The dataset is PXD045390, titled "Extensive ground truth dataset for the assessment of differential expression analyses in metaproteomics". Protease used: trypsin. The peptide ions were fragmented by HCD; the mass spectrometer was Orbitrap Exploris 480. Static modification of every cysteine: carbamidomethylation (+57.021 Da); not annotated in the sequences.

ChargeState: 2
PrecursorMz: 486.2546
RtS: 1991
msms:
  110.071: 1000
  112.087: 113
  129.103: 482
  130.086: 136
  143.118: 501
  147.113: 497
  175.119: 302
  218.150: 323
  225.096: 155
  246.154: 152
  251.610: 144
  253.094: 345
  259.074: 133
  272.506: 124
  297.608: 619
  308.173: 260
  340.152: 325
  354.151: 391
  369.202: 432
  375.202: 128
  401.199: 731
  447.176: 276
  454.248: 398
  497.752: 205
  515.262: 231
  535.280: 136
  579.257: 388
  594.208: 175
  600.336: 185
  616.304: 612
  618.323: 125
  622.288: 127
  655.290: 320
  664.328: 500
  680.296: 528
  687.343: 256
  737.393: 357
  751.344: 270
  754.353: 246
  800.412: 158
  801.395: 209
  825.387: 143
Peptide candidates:
- GLHEAM(+15.99)VAK [secure]
PTMs: oxidation on M6
Elemental formula: C41H70N12O13S
Intensity explained: 48%
Bond coverage: 5 of 8
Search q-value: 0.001
Measured neutral mass: 970.495 Da
Assigned peaks:
m/z 147.113: y1
m/z 218.150: y2
m/z 664.328: y6
m/z 801.395: y7
m/z 401.199: y7++
m/z 308.173: b3
m/z 655.290: b6
m/z 754.353: b7
m/z 825.387: b8
m/z 129.103: y1-H2O
m/z 130.086: y1-NH3
m/z 600.336: y6-CH4SO
m/z 737.393: y7-CH4SO
m/z 369.202: y7-CH4SO++
m/z 143.118: a2
m/z 110.071: imm H
Probable second peptide in the scan: DHGHM(+15.99)LATGM(+15.99)EAR/3 at m/z 486.55, with y1 175.119, y2 246.154, b2 253.094, y3 375.202, b4 447.176, y5 579.257, b5 594.208, y7 751.344